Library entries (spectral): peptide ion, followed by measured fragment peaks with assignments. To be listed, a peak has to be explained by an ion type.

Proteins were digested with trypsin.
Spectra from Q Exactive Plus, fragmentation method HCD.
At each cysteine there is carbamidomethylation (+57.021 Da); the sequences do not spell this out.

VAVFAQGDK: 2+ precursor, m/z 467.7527
x=120.081 y=100 [F immonium]
x=129.102 y=75 [y1-H2O]
x=130.086 y=33 [y1-NH3]
x=143.117 y=60 [a2]
x=147.112 y=31 [y1]
x=171.112 y=40 [b2]
x=262.139 y=10 [y2]
x=318.178 y=8 [int. AVF]
x=319.159 y=10 [y3]
x=430.194 y=5 [y4-NH3]
x=447.216 y=5 [y4]
x=518.257 y=9 [y5]
x=665.324 y=12 [y6]
x=764.393 y=6 [y7]
Assignment confidence: 0.99

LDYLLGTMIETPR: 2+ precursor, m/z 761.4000
x=136.075 y=100 [Y immonium]
x=143.117 y=8 [int. LG-CO]
x=158.091 y=4 [y1-NH3]
x=171.113 y=6 [int. LG]
x=175.118 y=25 [y1]
x=199.180 y=10 [int. LL-CO]
x=201.122 y=9 [a2]
x=227.174 y=7 [int. LL]
x=229.117 y=10 [b2]
x=249.159 y=14 [int. YL-CO]
x=251.101 y=6 [int. DY-CO]
x=255.145 y=7 [y2-NH3]
x=272.171 y=8 [y2]
x=277.154 y=7 [int. YL]
x=279.096 y=8 [int. DY]
x=373.219 y=7 [y3]
x=392.180 y=20 [b3]
x=615.349 y=3 [y5]
x=746.385 y=3 [y6]
x=847.434 y=4 [y7]
x=886.437 y=4 [y8-H2O]
x=904.453 y=18 [y8]
x=1017.532 y=8 [y9]
Assignment confidence: 0.99